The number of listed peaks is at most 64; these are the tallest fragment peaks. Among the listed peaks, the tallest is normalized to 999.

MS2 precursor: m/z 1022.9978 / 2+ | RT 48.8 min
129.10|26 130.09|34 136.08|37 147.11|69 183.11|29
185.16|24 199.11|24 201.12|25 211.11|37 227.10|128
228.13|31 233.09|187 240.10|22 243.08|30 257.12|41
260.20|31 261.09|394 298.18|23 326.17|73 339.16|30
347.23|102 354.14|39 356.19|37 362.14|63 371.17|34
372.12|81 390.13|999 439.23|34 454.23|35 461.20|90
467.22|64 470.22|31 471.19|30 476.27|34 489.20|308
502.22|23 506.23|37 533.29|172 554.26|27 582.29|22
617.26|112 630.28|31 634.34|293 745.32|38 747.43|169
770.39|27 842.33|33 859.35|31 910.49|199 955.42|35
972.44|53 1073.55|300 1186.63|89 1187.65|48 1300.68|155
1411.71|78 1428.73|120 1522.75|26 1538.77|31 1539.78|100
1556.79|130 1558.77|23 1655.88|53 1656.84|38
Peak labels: 147.11 [y1], 260.20 [y2], 347.23 [y3], 476.27 [y4], 533.29 [y5], 634.34 [y6], 747.43 [y7], 910.49 [y8], 1073.55 [y9], 1186.63 [y10], 1300.68 [y11], 1428.73 [y12], 1556.79 [y13], 261.09 [b2], 390.13 [b3], 489.20 [b4], 617.26 [b5], 745.32 [b6], 859.35 [b7], 972.44 [b8], 129.10 [y1-H2O], 130.09 [y1-NH3], 1411.71 [y12-NH3], 1538.77 [y13-H2O], 1539.78 [y13-NH3], 770.39 [y13-NH3++], 243.08 [b2-H2O], 372.12 [b3-H2O], 471.19 [b4-H2O], 842.33 [b7-NH3], 955.42 [b8-NH3], 233.09 [a2], 362.14 [a3], 461.20 [a4], 183.11 [internal SL-H2O], 199.11 [internal PE-CO], 201.12 [internal SL], 227.10 [internal PE], 228.13 [internal VQ], 257.12 [internal QQ], 326.17 [internal PEV], 356.19 [internal VQQ], 371.17 [internal QQN], 454.23 [internal PEVQ], 554.26 [internal NIYY], 582.29 [internal PEVQQ], 136.08 [imm(Y)]
Candidate peptides:
#1 M(diox)PEVQQNIYYITGESLK | 85%
#2 something else | 15%
Theoretical neutral mass: 2043.9823 Da; Share of listed intensity explained: 90%; Backbone bonds with an ion: 15 of 16; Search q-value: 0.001; Precursor neutral mass: 2043.981 Da; Order taken from the database: M1-P2

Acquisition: Proteolysis was carried out with trypsin. Acquired on Q Exactive with HCD.